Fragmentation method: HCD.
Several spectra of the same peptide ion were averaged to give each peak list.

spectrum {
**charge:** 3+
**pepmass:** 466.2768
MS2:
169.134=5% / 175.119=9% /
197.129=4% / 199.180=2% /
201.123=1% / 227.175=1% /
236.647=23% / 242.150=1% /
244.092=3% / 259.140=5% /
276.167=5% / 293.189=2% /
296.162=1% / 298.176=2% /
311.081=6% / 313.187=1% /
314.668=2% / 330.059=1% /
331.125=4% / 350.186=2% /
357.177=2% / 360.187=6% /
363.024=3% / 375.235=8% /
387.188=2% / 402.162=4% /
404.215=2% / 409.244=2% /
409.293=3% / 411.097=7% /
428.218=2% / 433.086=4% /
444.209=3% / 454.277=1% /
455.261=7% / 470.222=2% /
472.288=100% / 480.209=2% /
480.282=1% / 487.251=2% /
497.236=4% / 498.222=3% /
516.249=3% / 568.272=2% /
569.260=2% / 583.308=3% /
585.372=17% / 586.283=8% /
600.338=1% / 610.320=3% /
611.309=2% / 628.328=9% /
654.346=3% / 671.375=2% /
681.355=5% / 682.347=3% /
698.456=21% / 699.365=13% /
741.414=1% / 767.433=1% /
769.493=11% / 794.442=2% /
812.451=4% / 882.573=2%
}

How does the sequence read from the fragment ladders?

Converting the precursor at m/z 466.2768 (3+) to neutral mass gives 1395.809 Da.

In the y series, reading runs from the C-terminus and begins at water plus a proton (19.018):
y1 175.119: +156.101 = R
y2 276.167: +101.048 = T
y3 375.235: +99.068 = V
y4 472.288: +97.053 = P
y5 585.372: +113.084 = L/I
y6 698.456: +113.084 = L/I
y7 769.493: +71.037 = A
y8 882.573: +113.080 = L/I
Remainder from the last y ion to MH+: 514.24 = unidentified residues

b ladder, read from the N-terminal end, beginning with a proton (1.007):
b(n) 387.188: +386.181 = unidentified residues
b(n) 628.328: +241.140 = a gap, perhaps L/I + Q
b(n) 699.365: +71.037 = A
b(n) 812.451: +113.086 = L/I

Between the cleavages of b 387.188 and y 882.573, by the precursor mass: 128.06 = Q

These singly charged ions give only part of the sequence: {386.181}QLALLPVTR. L is written for L/I.

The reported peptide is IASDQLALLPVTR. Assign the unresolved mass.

IASD accounts for the 386.181 gap (calc. 386.180).
Peptide mass: 1395.809 Da (calculated).

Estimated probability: 99%
Annotation:
175.119  y1+
276.167  y2+
375.235  y3+
472.288  y4+
236.647  y4++
585.372  y5+
293.189  y5++
698.456  y6+
769.493  y7+
882.573  y8+
387.188  b4+
628.328  b6+
699.365  b7+
812.451  b8+
259.140  y2-NH3+
454.277  y4-H2O+
455.261  y4-NH3+
497.236  b5-H2O+
498.222  b5-NH3+
610.320  b6-H2O+
611.309  b6-NH3+
681.355  b7-H2O+
794.442  b8-H2O+
600.338  a6+
671.375  a7+
169.134  internal PV-CO
197.129  internal PV
199.180  internal LL-CO
201.123  internal VT
227.175  internal LL
242.150  internal QL
244.092  internal DQ
298.176  internal PVT
313.187  internal QLA
331.125  internal SDQ
357.177  internal DQL
402.162  internal ASDQ
428.218  internal DQLA
444.209  internal SDQL
682.347  b7-H2O+ iso1